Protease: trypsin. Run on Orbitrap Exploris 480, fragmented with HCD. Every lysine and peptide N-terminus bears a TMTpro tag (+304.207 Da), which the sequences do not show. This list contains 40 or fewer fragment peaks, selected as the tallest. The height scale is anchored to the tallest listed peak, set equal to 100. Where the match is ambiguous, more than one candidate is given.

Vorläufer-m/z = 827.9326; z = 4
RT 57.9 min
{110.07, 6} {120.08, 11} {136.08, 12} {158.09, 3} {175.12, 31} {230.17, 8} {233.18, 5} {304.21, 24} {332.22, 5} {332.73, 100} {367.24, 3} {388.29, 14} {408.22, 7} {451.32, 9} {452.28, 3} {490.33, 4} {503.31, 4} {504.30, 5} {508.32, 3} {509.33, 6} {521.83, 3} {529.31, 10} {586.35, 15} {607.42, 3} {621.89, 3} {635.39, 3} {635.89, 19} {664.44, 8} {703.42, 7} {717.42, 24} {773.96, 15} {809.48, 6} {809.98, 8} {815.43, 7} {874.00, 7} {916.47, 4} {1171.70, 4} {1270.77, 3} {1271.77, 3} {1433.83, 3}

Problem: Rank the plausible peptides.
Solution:
1) TKGFEVYLAEMSADNQTC(+47.98)GKR | 90%

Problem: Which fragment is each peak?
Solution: 175.12: y1 +R, 607.42: y2 +K, 304.21: y2(2+), 664.44: y3 +G, 332.73: y3(2+), 815.43: y4 +C(+47.98), 408.22: y4(2+), 521.83: b4(2+), 1171.70: b5 +E, 586.35: b5(2+), 1270.77: b6 +V, 635.89: b6(2+), 1433.83: b7 +Y, 717.42: b7(2+), 773.96: b8(2+) +L, 809.48: b9(2+) +A, 874.00: b10(2+) +E, 158.09: y1-17, 490.33: KG internal, 120.08: Imm-F, 136.08: Imm-Y, 809.98: b9(2+)+i, 1271.77: b6+i